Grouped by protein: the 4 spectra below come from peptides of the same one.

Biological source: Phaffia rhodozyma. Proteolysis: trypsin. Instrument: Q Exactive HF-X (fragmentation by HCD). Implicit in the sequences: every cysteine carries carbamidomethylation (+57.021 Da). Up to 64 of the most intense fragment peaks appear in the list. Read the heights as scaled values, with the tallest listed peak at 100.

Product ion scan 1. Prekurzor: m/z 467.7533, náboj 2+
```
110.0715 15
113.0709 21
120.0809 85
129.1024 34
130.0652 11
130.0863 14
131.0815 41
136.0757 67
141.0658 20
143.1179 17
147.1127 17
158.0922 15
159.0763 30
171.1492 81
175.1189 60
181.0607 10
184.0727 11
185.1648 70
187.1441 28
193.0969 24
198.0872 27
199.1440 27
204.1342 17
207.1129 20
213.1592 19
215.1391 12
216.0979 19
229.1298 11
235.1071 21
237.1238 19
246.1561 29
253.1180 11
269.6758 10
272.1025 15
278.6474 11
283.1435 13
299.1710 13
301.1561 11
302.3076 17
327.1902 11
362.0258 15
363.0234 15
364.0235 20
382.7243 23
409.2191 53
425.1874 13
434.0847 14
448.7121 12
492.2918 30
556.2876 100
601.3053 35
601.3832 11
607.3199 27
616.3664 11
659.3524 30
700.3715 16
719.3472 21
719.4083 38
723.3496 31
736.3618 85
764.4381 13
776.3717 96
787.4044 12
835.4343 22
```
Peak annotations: 736.3618 = y6 | 120.0809 = imm(F) | 171.1492 = a2 | 175.1189 = y1 | 492.2918 = y4 | 246.1561 = y2 | 199.1440 = b2 | 607.3199 = y5 | 835.4343 = y7 | 158.0922 = y1-NH3 | 229.1298 = y2-NH3
Likeliest peptide: VVEDFVAR (99%)
Further peaks fit a co-eluting peptide: GTGYFYAR/2 at m/z 467.72, with 159.0763 = b2 | 216.0979 = b3 | 409.2191 = y3 | 556.2876 = y4 | 719.3472 = y5 | 776.3717 = y6

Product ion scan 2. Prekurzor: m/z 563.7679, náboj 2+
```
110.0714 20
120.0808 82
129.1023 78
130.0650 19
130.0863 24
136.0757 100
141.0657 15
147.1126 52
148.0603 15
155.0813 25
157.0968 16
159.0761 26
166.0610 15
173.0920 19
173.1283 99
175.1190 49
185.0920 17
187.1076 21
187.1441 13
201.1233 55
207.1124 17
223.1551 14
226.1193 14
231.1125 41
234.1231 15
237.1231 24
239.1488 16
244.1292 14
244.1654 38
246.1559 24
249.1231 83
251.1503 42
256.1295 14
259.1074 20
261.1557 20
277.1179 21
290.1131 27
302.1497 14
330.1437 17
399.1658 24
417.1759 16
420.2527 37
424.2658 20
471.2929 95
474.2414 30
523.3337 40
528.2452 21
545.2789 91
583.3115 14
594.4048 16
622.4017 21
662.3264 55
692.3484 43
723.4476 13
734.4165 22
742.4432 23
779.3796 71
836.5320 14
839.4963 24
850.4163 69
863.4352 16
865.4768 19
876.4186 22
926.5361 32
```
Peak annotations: 545.2789 = y5 | 249.1231 = a2 | 120.0808 = imm(F) | 779.3796 = y7 | 850.4163 = y8 | 175.1190 = y1 | 692.3484 = y6 | 474.2414 = y4 | 277.1179 = b2 | 259.1074 = b2-H2O | 330.1437 = b3-H2O | 417.1759 = b4-H2O
Likeliest peptide: EFASFANANR (99%)

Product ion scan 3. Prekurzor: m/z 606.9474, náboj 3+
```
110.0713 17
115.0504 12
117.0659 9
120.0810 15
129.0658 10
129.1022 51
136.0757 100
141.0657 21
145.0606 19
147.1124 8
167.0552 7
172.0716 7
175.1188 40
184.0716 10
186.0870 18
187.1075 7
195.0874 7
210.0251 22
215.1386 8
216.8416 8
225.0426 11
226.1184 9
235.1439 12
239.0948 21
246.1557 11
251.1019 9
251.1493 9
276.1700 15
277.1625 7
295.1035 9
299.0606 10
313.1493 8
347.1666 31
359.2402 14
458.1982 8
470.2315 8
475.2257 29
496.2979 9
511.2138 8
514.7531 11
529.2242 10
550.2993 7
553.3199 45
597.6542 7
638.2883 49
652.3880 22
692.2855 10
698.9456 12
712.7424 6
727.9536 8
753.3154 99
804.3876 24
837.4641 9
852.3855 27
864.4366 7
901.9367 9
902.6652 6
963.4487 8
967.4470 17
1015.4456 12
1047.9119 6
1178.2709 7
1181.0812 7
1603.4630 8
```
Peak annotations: 136.0757 = imm(Y) | 753.3154 = y6 | 638.2883 = y5 | 175.1188 = y1 | 347.1666 = y3 | 475.2257 = y4 | 852.3855 = y7 | 804.3876 = b8 | 145.0606 = int(GS) | 186.0870 = int(QG) | 967.4470 = b9 | 276.1700 = b2 | 120.0810 = imm(F) | 1015.4456 = y8 | 129.0658 = int(AG) | 529.2242 = int(PAGSSE) | 226.1184 = int(PAG) | 117.0659 = int(GS-CO) | 458.1982 = y4-NH3 | 313.1493 = int(PAGS)
Likeliest peptide: FKPAGSSEYVDYQGDR (99%)

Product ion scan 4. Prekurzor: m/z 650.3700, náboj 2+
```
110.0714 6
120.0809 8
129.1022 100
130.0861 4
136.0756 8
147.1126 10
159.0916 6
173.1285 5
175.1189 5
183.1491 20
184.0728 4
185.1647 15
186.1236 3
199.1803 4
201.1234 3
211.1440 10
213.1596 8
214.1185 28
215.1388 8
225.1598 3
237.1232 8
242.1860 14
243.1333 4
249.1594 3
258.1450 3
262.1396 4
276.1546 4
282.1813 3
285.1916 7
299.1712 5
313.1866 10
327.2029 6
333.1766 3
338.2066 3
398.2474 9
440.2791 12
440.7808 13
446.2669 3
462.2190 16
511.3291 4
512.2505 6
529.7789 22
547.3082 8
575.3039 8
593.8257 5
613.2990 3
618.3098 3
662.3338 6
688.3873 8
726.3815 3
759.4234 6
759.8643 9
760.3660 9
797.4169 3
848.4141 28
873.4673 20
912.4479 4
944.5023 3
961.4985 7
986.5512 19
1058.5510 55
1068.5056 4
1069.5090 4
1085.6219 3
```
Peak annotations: 129.1022 = y1-H2O | 1058.5510 = y9 | 848.4141 = y7 | 529.7789 = y9(2+) | 242.1860 = b2 | 147.1126 = y1 | 547.3082 = y5 | 961.4985 = y8 | 662.3338 = y6 | 512.2505 = int(PIWD) | 159.0916 = imm(W) | 593.8257 = y10(2+) | 130.0861 = y1-NH3 | 262.1396 = y2 | 225.1598 = b2-NH3 | 613.2990 = int(PIWDT) | 333.1766 = y3 | 726.3815 = int(PIWDTL)
Likeliest peptide: LKPIWDTLADK (99%)

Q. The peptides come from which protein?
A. Protein disulfide-isomerase (A0A0F7SSP2).

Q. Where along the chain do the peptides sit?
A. EFASFANANR (161-170), VVEDFVAR (330-337), LKPIWDTLADK (396-406), FKPAGSSEYVDYQGDR (441-456).

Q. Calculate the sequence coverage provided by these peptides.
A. 45 of its 509 residues (9%).